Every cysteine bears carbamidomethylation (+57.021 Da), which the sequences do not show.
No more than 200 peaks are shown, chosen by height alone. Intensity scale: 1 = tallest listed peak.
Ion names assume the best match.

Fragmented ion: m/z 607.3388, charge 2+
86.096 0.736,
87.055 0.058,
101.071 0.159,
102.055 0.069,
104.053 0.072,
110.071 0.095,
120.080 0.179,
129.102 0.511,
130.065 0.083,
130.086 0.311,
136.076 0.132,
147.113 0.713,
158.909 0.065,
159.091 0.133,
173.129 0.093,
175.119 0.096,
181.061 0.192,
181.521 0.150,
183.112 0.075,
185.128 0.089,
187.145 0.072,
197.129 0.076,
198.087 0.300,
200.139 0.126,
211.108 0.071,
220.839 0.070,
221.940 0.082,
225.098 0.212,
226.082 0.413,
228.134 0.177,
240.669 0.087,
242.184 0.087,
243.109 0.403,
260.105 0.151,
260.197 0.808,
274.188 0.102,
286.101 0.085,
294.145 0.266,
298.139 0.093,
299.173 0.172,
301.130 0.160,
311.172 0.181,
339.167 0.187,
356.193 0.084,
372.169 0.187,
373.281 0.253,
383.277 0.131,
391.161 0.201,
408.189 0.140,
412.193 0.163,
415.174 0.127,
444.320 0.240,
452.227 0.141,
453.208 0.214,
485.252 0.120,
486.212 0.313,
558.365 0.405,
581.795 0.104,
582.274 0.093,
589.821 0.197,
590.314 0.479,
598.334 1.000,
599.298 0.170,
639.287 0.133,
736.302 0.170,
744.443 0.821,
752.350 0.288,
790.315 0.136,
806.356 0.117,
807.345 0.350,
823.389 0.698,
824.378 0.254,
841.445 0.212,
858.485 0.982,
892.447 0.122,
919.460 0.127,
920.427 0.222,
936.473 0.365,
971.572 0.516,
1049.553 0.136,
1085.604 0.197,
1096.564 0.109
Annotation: y1 +K at 147.113; y2 +L at 260.197; y3 +I at 373.281; y4 +A at 444.320; y5 +N at 558.365; y6 +W at 744.443; y7 +N at 858.485; y8 +L at 971.572; y9 +N at 1085.604; b2 +QN at 243.109; b3 +L at 356.193; y1-H2O at 129.102; y1-NH3 at 130.086; b2-H2O at 225.098; b2-NH3 at 226.082; b3-NH3 at 339.167; b4-H2O at 452.227; b4-NH3 at 453.208; b5-NH3 at 639.287; b6-H2O at 752.350; b7-H2O at 823.389; b7-NH3 at 824.378; b8-H2O at 936.473; b9-H2O at 1049.553; a1 at 101.071; precursor-H2O²⁺ at 598.334; int(AI) at 185.128; int(NL-CO) at 200.139; int(NL) at 228.134; int(NAI) at 299.173; int(NW) at 301.130; int(WNA) at 372.169; int(NWN) at 415.174; int(WNAI) at 485.252; int(NWNA) at 486.212; imm L/I at 86.096; imm N at 87.055; imm W at 159.091
Candidate peptides:
- QNLNWNAILK 0.99
Formula: C55H88N16O15
Cleavages seen: 9 of 9
Source protein: FACT complex subunit (FACT140, A0A125YHC4)
Taxon: Toxoplasma gondii
Precursor neutral mass: 1212.663 Da
Stretches of unproven order: none

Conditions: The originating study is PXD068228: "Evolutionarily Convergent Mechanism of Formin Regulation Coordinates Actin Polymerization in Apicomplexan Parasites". The sample material stems from Toxoplasma gondii ME49. Recorded for this sample: strain: ME49; extract: in-gel tryptic digest. Proteolysis: trypsin. Measurements were performed with Orbitrap Eclipse as the instrument.